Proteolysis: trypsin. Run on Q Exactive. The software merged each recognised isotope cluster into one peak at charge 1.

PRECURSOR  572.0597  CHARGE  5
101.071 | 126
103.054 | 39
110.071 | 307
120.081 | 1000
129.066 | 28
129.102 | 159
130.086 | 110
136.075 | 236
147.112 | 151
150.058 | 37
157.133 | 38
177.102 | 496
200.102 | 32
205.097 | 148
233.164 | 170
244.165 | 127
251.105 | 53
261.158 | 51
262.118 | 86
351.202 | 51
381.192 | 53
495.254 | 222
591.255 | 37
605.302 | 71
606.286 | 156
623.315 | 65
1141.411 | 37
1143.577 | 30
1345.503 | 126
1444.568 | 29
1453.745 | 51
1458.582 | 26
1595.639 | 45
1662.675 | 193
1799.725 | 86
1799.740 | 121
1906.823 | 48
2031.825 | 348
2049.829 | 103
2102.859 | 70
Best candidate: GFGFIAQDNGGQDVFAHYSAIQGSGFK and a calcium ion in place of two protons (+37.947 Da), position not fixed by the fragments (prob. 40%)
Annotation: y1 (147.112), y3 (351.202), y5 (495.254), y6 (623.315), b2 (205.097), b3 (262.118), b13 (1345.503), b14 (1444.568), b16 (1662.675), b17 (1799.740), b19 (2049.829), y1-H2O (129.102), y1-NH3 (130.086), y6-H2O (605.302), y6-NH3 (606.286), b19-H2O (2031.825), b20-H2O (2102.859), a2 (177.102), int. AQ (200.102), int. FI-CO (233.164), int. FI (261.158), immonium Q (101.071), immonium H (110.071), immonium F (120.081), immonium Y (136.075)